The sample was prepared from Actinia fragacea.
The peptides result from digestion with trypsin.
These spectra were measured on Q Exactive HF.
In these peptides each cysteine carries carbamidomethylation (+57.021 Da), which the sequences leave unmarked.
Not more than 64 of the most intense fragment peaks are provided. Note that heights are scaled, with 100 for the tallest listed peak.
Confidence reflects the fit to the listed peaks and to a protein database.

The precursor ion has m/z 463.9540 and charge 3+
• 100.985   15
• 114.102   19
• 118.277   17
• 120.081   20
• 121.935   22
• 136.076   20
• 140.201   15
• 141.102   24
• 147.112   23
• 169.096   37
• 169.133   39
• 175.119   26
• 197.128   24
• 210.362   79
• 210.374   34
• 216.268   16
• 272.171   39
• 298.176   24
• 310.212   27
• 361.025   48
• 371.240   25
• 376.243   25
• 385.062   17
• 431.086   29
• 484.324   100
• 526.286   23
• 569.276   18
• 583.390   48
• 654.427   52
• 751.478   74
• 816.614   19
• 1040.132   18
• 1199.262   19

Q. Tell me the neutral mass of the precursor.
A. Using (m/z − 1.00728) × 3, the mass is 1388.840 Da.

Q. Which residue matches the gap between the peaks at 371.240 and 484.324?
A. The two peaks differ by 113.084; this matches leucine or isoleucine (L/I), residue mass 113.084.

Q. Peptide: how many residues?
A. It has 13 residues.

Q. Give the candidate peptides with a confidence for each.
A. VETPVLPAVLVPR
Chance of being right: 0.99

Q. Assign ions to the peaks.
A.
* 175.119 = y1
* 272.171 = y2
* 371.240 = y3
* 484.324 = y4
* 583.390 = y5
* 654.427 = y6
* 751.478 = y7
* 376.243 = y7++
* 526.286 = b5
* 298.176 = TPV internal
* 310.212 = PVL internal

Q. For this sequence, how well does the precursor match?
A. The deviation from the calculated m/z of 463.9537 is +0.7 ppm.

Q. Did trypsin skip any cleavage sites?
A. There are none.

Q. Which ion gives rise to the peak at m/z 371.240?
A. m/z 371.240 represents y3, namely the last 3 residues (VPR), charge 1+.